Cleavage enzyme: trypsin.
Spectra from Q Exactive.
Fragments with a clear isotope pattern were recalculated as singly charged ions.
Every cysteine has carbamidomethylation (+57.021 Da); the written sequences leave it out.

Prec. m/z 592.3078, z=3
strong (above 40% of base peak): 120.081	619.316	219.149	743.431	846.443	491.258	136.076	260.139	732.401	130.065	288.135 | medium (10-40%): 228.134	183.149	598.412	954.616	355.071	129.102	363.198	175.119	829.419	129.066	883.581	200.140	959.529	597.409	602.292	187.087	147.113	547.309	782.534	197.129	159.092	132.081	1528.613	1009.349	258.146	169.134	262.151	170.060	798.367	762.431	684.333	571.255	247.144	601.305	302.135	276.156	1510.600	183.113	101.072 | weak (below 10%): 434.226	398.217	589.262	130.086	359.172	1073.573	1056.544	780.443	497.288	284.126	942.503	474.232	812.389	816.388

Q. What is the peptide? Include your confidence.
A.
* TWAETLNLNLQQTSR (prob. 99%)

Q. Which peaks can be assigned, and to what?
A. 619.316 is y5; 846.443 is y7; 491.258 is y4; 260.139 is a2; 732.401 is y6; 288.135 is b2; 228.134 is internal-LN; 363.198 is y3; 175.119 is y1; 829.419 is y7-NH3; 200.140 is internal-LN-CO; 959.529 is y8; 602.292 is y5-NH3; 159.092 is imm W; 262.151 is y2; 684.333 is b6-H2O; 571.255 is b5-H2O; 601.305 is y5-H2O; 302.135 is internal-AET; 101.072 is imm Q; 589.262 is b5; 359.172 is b3; 1073.573 is y9; 1056.544 is y9-NH3; 284.126 is internal-AET-H2O; 942.503 is y8-NH3; 474.232 is y4-NH3; 816.388 is b7

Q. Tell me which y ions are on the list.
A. y1, y2, y3, y4, y5, y6, y7, y8 and y9.

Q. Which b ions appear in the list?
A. b2, b3, b5 and b7.

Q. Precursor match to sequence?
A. Expected m/z 592.3076; deviation +0.3 ppm.

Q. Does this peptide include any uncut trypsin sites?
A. Missed sites: 0.